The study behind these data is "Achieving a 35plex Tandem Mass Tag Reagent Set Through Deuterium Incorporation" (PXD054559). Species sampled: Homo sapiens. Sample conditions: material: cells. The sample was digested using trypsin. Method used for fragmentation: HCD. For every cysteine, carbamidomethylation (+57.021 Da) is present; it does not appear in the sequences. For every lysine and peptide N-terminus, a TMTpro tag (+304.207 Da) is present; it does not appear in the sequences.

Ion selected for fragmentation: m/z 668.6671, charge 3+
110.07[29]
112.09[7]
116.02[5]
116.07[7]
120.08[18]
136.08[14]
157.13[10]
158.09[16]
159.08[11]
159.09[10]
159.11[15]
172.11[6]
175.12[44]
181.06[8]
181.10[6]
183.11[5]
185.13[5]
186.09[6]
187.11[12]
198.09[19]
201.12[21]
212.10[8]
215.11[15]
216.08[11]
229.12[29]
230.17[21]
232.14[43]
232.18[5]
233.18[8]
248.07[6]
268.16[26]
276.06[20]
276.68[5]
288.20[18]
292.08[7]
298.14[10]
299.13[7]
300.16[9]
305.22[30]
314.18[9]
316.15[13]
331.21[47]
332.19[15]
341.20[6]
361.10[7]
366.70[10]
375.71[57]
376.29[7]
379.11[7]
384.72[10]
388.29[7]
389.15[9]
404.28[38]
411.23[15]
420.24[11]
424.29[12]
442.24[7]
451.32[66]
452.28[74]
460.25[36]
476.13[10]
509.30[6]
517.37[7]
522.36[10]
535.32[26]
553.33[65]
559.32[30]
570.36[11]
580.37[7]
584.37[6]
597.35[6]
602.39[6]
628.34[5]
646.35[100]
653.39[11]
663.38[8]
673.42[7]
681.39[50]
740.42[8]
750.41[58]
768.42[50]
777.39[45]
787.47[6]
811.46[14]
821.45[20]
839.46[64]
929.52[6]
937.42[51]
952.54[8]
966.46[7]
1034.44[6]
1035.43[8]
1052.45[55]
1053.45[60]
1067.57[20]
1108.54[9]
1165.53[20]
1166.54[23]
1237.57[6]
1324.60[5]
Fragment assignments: 175.12 -> y1 | 232.14 -> y2 | 331.21 -> y3 | 460.25 -> y4 | 559.32 -> y5 | 646.35 -> y6 | 777.39 -> y7 | 937.42 -> y8 | 1052.45 -> y9 | 1165.53 -> y10 | 452.28 -> b1 | 553.33 -> b2 | 681.39 -> b3 | 768.42 -> b4 | 839.46 -> b5 | 952.54 -> b6 | 1067.57 -> b7 | 158.09 -> y1-NH3 | 215.11 -> y2-NH3 | 314.18 -> y3-NH3 | 442.24 -> y4-H2O | 628.34 -> y6-H2O | 1034.44 -> y9-H2O | 1035.43 -> y9-NH3 | 535.32 -> b2-H2O | 663.38 -> b3-H2O | 750.41 -> b4-H2O | 821.45 -> b5-H2O | 424.29 -> a1 | 653.39 -> a3 | 740.42 -> a4 | 811.46 -> a5 | 157.13 -> int AL-CO | 159.08 -> int SA | 159.11 -> int SV-CO | 185.13 -> int AL | 187.11 -> int SV | 201.12 -> int LD-CO | 229.12 -> int LD | 248.07 -> int DC-CO | 276.06 -> int DC | 292.08 -> int CM | 298.14 -> int SVE-H2O | 300.16 -> int ALD | 316.15 -> int SVE | 361.10 -> int CMS-H2O | 379.11 -> int CMS | 389.15 -> int LDC | 112.09 -> immonium R-NH3 | 120.08 -> immonium F | 305.22 -> cleaved tag | 1053.45 -> y9 isotope | 1166.54 -> y10 isotope
Best candidate: FTQSALDCMSVEVGR - 0.99
Modified residues: only the fixed ones; Formula: C78[13C]7H139N21[15N]2O28S2; Theoretical neutral mass: 2002.9777 Da; Error: +0.9 ppm; Explained intensity: 70%; Backbone bonds with an ion: 14 of 14; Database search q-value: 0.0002; Observed mass: 2002.979 Da; Order not shown by the fragments: none